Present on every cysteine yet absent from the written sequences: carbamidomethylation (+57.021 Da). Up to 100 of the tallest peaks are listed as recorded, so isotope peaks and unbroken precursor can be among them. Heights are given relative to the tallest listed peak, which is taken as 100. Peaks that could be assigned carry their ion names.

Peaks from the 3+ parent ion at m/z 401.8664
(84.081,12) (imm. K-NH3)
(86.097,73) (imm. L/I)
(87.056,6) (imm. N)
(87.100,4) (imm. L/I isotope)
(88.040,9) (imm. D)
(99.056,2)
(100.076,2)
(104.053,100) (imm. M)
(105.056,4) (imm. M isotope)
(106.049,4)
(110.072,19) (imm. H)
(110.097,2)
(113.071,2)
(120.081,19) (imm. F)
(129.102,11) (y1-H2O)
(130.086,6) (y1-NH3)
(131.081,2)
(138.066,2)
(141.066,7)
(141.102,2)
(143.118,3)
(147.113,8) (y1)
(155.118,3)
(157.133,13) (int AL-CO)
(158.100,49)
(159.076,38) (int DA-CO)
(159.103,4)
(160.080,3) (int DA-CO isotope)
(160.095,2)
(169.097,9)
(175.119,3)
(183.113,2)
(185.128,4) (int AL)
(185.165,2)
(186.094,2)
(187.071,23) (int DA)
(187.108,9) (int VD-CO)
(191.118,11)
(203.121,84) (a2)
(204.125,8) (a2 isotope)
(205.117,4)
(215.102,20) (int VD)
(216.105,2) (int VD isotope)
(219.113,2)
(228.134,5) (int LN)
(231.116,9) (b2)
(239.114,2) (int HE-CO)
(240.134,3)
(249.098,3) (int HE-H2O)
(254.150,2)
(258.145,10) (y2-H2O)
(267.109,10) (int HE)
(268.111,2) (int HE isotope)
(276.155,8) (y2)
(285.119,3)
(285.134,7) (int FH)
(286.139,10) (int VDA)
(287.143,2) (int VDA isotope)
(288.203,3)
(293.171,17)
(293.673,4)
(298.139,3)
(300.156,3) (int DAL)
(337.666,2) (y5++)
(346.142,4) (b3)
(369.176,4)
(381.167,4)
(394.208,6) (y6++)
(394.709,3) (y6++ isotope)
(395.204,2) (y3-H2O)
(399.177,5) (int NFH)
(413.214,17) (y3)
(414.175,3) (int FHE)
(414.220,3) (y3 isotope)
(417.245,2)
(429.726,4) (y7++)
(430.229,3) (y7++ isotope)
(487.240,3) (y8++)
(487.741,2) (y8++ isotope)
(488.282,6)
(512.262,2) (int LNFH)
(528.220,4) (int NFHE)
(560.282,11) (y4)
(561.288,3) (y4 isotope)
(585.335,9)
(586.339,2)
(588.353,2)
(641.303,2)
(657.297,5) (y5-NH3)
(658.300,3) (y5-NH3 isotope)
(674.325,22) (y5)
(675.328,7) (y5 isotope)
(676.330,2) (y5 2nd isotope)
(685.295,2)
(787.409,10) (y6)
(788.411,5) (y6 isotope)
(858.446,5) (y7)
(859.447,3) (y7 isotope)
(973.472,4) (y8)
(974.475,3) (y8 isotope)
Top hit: MVDALNFHEK, high, 99%
Modified residues: none; Chemical formula: C53H82N14O16S; Matched intensity: 78%; Bond coverage: 8 of 9; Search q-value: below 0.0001; Protein match: Thioredoxin peroxidase (VSAL_I2441, B6EK71); Protein positions: 157-166; Order taken from the database: M1-V2

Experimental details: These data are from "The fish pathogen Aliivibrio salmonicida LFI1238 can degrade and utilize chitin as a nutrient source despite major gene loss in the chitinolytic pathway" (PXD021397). The sample comes from Aliivibrio salmonicida LFI1238. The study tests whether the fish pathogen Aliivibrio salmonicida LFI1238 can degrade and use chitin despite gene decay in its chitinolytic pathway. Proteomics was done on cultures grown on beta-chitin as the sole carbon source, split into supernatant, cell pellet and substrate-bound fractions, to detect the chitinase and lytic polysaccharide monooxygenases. Experimental condition: strain: LFI1238; medium: minimal medium with 1% beta-chitin as sole carbon source; time: mid-exponential phase. Proteins were cut into peptides with trypsin. Recorded with HCD fragmentation (instrument: Q Exactive).